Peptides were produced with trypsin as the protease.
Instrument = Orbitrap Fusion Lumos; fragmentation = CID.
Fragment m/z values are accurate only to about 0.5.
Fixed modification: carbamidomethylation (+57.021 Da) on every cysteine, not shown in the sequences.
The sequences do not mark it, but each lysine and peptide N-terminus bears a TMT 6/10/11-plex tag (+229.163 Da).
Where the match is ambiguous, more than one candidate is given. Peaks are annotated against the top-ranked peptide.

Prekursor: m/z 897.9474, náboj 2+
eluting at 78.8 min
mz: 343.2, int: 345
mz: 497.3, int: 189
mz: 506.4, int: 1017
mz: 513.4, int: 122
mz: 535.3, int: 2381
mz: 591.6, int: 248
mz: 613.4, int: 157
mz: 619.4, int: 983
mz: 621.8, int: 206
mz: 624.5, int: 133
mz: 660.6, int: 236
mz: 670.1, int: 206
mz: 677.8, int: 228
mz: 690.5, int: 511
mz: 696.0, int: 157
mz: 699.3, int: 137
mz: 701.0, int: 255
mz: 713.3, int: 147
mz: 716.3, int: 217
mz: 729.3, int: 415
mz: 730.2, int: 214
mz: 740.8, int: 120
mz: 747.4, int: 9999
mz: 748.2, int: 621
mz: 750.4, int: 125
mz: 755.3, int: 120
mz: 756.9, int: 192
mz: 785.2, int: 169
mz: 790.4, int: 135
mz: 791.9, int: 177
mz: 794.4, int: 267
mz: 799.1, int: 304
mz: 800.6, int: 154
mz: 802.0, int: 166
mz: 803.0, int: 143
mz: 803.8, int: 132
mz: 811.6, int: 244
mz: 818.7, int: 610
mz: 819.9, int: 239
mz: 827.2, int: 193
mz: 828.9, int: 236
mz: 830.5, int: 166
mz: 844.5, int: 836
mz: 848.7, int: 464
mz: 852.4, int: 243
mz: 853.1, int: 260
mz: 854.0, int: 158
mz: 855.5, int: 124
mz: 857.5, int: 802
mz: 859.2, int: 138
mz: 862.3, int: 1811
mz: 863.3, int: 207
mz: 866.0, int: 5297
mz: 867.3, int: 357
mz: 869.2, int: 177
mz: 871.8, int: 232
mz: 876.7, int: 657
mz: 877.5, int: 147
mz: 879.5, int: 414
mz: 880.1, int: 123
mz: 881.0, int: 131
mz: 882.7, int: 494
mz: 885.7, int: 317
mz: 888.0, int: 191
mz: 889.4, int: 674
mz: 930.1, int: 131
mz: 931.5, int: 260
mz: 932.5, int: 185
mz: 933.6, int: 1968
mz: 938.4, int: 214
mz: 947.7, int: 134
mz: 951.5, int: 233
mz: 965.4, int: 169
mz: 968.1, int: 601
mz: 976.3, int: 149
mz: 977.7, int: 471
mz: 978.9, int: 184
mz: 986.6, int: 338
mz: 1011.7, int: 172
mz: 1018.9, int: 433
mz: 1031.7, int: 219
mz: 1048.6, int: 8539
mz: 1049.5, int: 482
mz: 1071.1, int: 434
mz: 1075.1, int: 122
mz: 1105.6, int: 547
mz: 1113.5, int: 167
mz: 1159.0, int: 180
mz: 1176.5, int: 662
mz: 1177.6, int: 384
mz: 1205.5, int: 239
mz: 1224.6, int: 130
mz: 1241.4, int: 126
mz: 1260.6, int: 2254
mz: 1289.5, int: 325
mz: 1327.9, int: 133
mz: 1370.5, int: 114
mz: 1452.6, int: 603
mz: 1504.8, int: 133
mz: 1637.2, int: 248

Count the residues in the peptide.
Its length is 13 residues.

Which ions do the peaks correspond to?
- 747.4: y6
- 1048.6: b7
- 535.3: y4
- 1260.6: b9
- 933.6: b6
- 862.3: y7
- 506.4: b2
- 619.4: b3
- 844.5: y7-H2O
- 1176.5: y10
- 1452.6: y12
- 1105.6: y9
- 690.5: b4
- 1049.5: b7 13C
- 729.3: y6-H2O
- 1177.6: y10 13C
- 343.2: b1
- 1289.5: y11
- 591.6: a3
- 730.2: y6-H2O 13C
- 863.3: y7 13C

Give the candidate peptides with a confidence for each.
LYLAQDDPDSCLR - 99%

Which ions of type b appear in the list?
b1, b2, b3, b4, b6, b7 and b9.

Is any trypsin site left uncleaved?
No, none.

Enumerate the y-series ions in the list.
y4, y6, y7, y9, y10, y11 and y12.

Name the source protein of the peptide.
Tetratricopeptide repeat protein 21B (TTC21B, Q7Z4L5), residues 927 to 939.